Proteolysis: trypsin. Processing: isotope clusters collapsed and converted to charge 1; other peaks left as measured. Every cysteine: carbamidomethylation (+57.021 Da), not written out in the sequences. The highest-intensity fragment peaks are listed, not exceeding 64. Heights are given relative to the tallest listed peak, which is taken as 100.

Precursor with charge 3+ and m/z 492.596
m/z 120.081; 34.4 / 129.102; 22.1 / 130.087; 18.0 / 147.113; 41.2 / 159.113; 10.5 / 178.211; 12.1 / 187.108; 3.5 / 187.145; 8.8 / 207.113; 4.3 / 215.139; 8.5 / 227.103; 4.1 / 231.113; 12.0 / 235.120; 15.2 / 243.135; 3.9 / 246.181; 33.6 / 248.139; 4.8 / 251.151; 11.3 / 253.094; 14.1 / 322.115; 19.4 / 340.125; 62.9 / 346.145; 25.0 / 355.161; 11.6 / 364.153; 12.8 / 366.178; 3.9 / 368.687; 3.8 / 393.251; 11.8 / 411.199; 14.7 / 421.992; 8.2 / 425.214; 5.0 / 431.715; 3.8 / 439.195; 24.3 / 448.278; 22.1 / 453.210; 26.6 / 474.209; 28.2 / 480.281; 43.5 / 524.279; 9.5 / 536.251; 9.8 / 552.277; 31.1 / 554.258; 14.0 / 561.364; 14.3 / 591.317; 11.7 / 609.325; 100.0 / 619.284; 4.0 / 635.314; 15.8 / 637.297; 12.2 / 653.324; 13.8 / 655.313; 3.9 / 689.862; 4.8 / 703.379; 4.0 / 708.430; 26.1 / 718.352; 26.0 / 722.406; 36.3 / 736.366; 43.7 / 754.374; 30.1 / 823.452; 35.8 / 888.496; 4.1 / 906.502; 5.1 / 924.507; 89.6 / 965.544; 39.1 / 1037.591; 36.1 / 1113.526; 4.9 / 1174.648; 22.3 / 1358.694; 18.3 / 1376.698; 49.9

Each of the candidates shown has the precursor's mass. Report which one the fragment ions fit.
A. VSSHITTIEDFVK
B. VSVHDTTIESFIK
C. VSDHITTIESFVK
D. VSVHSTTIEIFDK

The answer is C. Tally of matched b and y ions: 7 for A, 3 for B, 16 for C and 3 for D.

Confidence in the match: 0.99
Ion assignments: immonium F = 120.08; y1-H2O = 129.10; y1-NH3 = 130.09; y1 = 147.11; a2 = 159.11; b2 = 187.11; internal-IT-CO = 187.15; internal-IT = 215.14; internal-IE = 243.14; y2 = 246.18; internal-HI = 251.15; internal-DH = 253.09; internal-SDH-H2O = 322.12; internal-SDH = 340.13; internal-ESF = 364.15; internal-DHI = 366.18; b7-H2O^2 = 368.69; y3 = 393.25; a4 = 411.20; b4 = 439.20; internal-SDHI = 453.21; y4 = 480.28; b5 = 552.28; y5-H2O = 591.32; y5 = 609.33; b6-H2O = 635.31; b6 = 653.32; y6 = 722.41; b7-H2O = 736.37; b7 = 754.37; y7 = 823.45; y8-H2O = 906.50; y8 = 924.51; y9 = 1037.59; y10 = 1174.65; y12-H2O = 1358.69; y12 = 1376.70